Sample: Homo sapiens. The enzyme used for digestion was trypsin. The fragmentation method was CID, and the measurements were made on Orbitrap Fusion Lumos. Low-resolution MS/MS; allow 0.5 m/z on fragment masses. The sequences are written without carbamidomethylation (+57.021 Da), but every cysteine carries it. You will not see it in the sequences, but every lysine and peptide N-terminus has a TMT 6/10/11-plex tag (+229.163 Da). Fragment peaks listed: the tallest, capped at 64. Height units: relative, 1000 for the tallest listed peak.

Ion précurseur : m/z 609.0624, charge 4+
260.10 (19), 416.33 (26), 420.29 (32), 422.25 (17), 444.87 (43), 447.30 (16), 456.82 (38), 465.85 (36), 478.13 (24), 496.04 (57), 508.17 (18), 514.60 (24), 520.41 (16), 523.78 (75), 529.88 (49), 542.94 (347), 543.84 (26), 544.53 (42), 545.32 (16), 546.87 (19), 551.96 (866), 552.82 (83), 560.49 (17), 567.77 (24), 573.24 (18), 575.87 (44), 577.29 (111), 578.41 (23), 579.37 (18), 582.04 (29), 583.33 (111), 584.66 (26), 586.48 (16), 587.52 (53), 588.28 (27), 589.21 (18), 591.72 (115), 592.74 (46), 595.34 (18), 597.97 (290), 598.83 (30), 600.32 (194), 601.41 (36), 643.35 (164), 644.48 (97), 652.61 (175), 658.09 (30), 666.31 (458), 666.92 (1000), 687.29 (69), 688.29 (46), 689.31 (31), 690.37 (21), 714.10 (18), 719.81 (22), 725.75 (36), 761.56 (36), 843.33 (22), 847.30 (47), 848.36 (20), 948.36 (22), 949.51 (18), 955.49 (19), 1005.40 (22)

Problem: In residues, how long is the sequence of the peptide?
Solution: Residues: 22.

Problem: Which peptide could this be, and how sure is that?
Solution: GNLELRPGGAHPGTCSPSRPGS (confident, 99%)

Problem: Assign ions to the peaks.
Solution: 416.33: y4; 600.32: y6; 687.29: y7; 847.30: y8; 948.36: y9; 1005.40: y10; 551.96: y11²⁺; 761.56: y16²⁺; 643.35: b4; 666.31: b11²⁺; 542.94: y11-H2O²⁺; 591.72: y18-H2O³⁺; 577.29: b15-H2O³⁺ or b15-NH3³⁺; 583.33: y6-NH3 or b15³⁺; 597.97: b10²⁺ or y18³⁺; 601.41: y6 13C; 848.36: y8 13C

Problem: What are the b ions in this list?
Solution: b4 and b11.

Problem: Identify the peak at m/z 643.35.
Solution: At m/z 643.35 the ion is b4, which denotes the first 4 residues (GNLE), charge 1+.

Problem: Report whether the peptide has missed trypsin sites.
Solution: No missed cleavages.

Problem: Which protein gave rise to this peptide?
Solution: CDK5 regulatory subunit-associated protein 2 (CDK5RAP2, Q96SN8), residues 1872 to 1893.